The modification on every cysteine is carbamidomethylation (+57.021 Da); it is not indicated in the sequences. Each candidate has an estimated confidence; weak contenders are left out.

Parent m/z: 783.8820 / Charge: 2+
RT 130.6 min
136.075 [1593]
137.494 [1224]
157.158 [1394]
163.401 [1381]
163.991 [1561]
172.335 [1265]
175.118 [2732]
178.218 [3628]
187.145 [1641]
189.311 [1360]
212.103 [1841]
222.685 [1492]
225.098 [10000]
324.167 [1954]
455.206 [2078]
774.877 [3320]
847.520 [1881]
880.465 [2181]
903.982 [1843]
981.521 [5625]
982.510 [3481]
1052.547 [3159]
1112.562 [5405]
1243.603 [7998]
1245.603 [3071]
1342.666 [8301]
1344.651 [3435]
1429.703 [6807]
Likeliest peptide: HSVMMTFLSNMLR
Match confidence: near certain, 99%
Modifications: none
Precursor mass error: -1.4 ppm
Share of listed intensity explained: 62%
Backbone bonds with an ion: 7 of 12
From protein: Coatomer subunit gamma-2 (COPG2, Q9UBF2)
Location: 394-406
Taxon: Homo sapiens
Observed mass: 1565.749 Da
Stretches of unproven order: F7-L12
Fragment matches: 175.118 -> y1, 225.098 -> b2, 324.167 -> b3, 455.206 -> b4, 774.877 -> prec-H2O++, 880.465 -> y7, 981.521 -> y8, 1112.562 -> y9, 1243.603 -> y10, 1342.666 -> y11, 1429.703 -> y12

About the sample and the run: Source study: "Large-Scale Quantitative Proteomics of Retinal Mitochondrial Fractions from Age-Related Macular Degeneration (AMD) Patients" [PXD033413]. Taxonomy: Homo sapiens. The sample: material: retinal pigment epithelium, organelle-enriched fraction; clinical group: early AMD (Minnesota Grading System stage 2). The proteins had been digested by trypsin. MS instrument: Orbitrap Fusion Lumos.